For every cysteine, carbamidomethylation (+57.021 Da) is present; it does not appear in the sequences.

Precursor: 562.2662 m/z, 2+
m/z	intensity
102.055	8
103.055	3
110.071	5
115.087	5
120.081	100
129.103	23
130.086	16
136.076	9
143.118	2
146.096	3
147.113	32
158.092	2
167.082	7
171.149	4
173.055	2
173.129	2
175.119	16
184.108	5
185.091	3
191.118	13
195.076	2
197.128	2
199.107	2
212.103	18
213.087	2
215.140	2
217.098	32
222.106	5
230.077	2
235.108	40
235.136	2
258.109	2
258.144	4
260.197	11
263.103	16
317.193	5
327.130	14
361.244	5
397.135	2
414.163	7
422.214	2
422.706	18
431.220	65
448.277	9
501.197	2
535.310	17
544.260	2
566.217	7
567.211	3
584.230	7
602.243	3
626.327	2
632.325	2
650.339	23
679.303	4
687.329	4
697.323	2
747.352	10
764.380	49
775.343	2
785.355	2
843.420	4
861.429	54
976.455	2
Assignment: FDPNDSSTLK (prob. 0.99)
PTMs: none; Share of listed intensity explained: 77%; Bond coverage: 9 of 9; Precursor neutral mass: 1122.518 Da; Order not fixed by the main ion series: none
What each peak is: {"120.081": "F immonium", "431.220": "y8++", "861.429": "y8", "764.380": "y7", "235.108": "a2", "147.113": "y1", "129.103": "y1-H2O", "650.339": "y6", "422.706": "y8-NH3++", "212.103": "internal-PN", "535.310": "y5", "263.103": "b2", "130.086": "y1-NH3", "327.130": "internal-DPN", "260.197": "y2", "747.352": "y7-NH3", "448.277": "y4", "414.163": "internal-PNDS", "184.108": "internal-PN-CO", "361.244": "y3", "843.420": "y8-H2O", "185.091": "internal-DP-CO", "602.243": "internal-PNDSST", "197.128": "internal-TL-H2O", "632.325": "y6-H2O", "213.087": "internal-DP", "976.455": "y9", "230.077": "internal-ND", "422.214": "y8-H2O++", "501.197": "internal-PNDSS", "215.140": "internal-TL"}

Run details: The sample is from Homo sapiens. Experimental condition: material: liver tissue; method: LC-MS/MS, Q Exactive HF. Precursors were fragmented using HCD.